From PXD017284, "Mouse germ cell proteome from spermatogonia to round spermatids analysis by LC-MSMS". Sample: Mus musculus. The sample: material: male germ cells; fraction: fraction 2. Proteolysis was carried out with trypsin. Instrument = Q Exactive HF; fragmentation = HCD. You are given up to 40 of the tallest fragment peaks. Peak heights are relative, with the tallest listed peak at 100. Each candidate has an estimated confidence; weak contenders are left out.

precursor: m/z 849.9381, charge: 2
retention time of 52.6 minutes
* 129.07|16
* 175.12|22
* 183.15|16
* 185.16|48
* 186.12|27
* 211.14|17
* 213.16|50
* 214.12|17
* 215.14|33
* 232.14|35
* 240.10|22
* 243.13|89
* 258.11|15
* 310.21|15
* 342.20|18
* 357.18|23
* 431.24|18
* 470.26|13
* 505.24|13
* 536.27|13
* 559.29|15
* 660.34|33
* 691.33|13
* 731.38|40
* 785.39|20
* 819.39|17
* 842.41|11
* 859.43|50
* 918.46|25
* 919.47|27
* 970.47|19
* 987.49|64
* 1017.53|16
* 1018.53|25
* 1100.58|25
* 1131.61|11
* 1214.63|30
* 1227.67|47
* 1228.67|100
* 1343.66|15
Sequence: LELENLQQATQQQR
Confidence: firm, 99%
Molecular formula: C70H119N23O26 | Precursor error: -4.7 ppm | Intensity explained: 43% | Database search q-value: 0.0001 | Protein's organism: Mus musculus | Precursor neutral mass: 1697.862 Da | Residues the ladder does not order: L1-E2
Peak assignments:
* 129.07|16 ?
* 175.12|22 y1
* 183.15|16 ?
* 185.16|48 ?
* 186.12|27 ?
* 211.14|17 ?
* 213.16|50 ?
* 214.12|17 ?
* 215.14|33 a2
* 232.14|35 ?
* 240.10|22 ?
* 243.13|89 b2
* 258.11|15 ?
* 310.21|15 ?
* 342.20|18 ?
* 357.18|23 internal-LEN
* 431.24|18 y3
* 470.26|13 ?
* 505.24|13 ?
* 536.27|13 ?
* 559.29|15 y4
* 660.34|33 y5
* 691.33|13 ?
* 731.38|40 y6
* 785.39|20 ?
* 819.39|17 ?
* 842.41|11 y7-17
* 859.43|50 y7
* 918.46|25 ?
* 919.47|27 ?
* 970.47|19 y8-17
* 987.49|64 y8
* 1017.53|16 ?
* 1018.53|25 ?
* 1100.58|25 y9
* 1131.61|11 ?
* 1214.63|30 y10
* 1227.67|47 ?
* 1228.67|100 ?
* 1343.66|15 y11
Probable second peptide in the scan: VLEQPIVVQSVGTDGR (2+, m/z 848.96): 213.16 (b2) | 232.14 (y2) | 342.20 (b3) | 470.26 (b4) | 505.24 (y5) | 691.33 (y7) | 819.39 (y8) | 918.46 (y9) | 1017.53 (y10) | 1227.67 (y12)